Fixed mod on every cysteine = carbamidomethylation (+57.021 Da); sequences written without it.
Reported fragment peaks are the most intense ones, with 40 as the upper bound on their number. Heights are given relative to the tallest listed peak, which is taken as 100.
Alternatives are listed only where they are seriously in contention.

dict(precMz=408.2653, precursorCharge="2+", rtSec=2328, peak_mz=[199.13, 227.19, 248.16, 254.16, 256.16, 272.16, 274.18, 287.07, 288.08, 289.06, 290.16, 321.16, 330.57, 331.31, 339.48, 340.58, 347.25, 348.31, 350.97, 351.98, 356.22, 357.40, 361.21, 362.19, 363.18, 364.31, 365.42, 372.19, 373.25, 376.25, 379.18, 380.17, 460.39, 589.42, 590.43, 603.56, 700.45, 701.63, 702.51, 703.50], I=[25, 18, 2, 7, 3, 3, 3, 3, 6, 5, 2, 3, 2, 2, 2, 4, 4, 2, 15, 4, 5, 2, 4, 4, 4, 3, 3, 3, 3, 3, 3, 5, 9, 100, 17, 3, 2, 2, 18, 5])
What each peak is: y2 = 248.16; y3 = 347.25; y4 = 460.39; y5 = 589.42; y6 = 702.51; b2 = 227.19; b3 = 356.22; a2 = 199.13; y5 isotope = 590.43; y6 isotope = 703.50
Top hit: ILEIVTK
Reliability: very strong
Modified residues: none
Theoretical neutral mass: 814.5164 Da
Intensity explained: 65%
Cleavages seen: 5 of 6
Measured neutral mass: 814.516 Da

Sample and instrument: Sample species: Trypanosoma cruzi Dm28c. Protease: trypsin. The experiment used LTQ Orbitrap XL ETD as its mass spectrometer. Low-resolution MS/MS; allow 0.5 m/z on fragment masses.